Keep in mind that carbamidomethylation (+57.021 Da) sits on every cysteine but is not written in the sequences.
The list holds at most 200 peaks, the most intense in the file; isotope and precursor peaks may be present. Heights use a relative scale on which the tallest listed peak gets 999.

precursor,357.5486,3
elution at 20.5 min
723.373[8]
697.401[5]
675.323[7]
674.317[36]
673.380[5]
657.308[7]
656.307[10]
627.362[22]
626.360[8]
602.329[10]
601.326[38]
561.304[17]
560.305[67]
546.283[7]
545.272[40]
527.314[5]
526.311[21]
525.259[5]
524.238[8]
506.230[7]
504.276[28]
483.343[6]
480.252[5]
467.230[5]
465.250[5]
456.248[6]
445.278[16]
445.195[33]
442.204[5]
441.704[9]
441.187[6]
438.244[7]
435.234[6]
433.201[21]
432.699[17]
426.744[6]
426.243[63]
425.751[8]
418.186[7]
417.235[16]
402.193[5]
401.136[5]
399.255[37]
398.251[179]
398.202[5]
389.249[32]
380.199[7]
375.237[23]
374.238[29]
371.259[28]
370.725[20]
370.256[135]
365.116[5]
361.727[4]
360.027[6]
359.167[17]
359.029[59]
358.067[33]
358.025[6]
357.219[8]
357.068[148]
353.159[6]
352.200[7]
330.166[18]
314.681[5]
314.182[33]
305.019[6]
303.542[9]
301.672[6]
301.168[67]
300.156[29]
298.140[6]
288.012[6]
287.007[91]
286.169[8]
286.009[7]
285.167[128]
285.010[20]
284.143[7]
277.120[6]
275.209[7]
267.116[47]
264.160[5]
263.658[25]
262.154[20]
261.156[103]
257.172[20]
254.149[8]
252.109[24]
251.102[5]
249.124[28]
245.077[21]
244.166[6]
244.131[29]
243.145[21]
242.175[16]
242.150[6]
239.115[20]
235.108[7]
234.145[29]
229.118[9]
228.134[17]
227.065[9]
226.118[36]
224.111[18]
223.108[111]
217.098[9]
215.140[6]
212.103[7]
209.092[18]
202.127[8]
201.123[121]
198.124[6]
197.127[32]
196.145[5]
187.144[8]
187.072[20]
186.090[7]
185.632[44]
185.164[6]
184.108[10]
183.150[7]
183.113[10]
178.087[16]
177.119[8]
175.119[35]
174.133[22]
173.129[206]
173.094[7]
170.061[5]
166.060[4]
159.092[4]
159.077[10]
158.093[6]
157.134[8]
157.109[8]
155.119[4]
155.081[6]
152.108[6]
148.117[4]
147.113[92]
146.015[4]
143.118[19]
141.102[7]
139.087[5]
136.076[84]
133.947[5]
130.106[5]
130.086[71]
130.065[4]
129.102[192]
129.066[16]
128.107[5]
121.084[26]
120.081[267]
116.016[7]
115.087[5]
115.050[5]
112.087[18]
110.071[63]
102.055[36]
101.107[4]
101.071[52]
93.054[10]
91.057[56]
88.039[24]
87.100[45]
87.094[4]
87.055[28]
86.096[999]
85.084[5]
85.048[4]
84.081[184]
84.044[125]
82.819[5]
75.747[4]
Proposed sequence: RQIIDAINK
Reliability: very high
Modified residues: none | Formula: C46H83N15O14 | Theoretical neutral mass: 1069.6244 Da | Error: -0.4 ppm | Backbone bonds with an ion: 7 of 8 | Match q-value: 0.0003 | Protein: Collagen alpha-3(VI) chain (COL6A3, P12111) | Residues: 1700-1708 | Order taken from the database: R1-Q2
Peak labels:
84.044 imm(Q-NH3)
84.081 imm(K-NH3)
85.048 imm(Q-NH3) M+1
85.084 imm(K-NH3) M+1
86.096 imm(L/I)
87.055 imm(N)
87.100 imm(L/I) M+1
88.039 imm(D)
101.071 imm(Q)
101.107 imm(K)
112.087 imm(R-NH3)
129.102 y(1)-H2O
130.086 y(1)-NH3
130.106 y(1)-H2O M+1
147.113 y(1)
148.117 y(1) M+1
159.077 internal DA-CO
187.072 internal DA
201.123 internal ID-CO
202.127 internal ID-CO M+1
228.134 internal IN
229.118 internal ID
242.150 internal QI
243.145 y(2)-H2O
244.131 y(2)-NH3
257.172 a(2)
261.156 y(2)
285.167 b(2)
286.169 b(2) M+1
300.156 internal IDA
370.256 a(3)
371.259 a(3) M+1
374.238 y(3)
398.251 b(3)
399.255 b(3) M+1
445.278 y(4)
560.305 y(5)
561.304 y(5) M+1
626.360 b(5)
697.401 b(6)

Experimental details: The biological material was derived from Homo sapiens. The sample: material: aortic valve leaflet; extract: 4 M guanidine hydrochloride extract (core matrisome), deglycosylated. Cleavage enzyme: trypsin. Peptides were fragmented with HCD and the spectra were recorded on Q Exactive HF.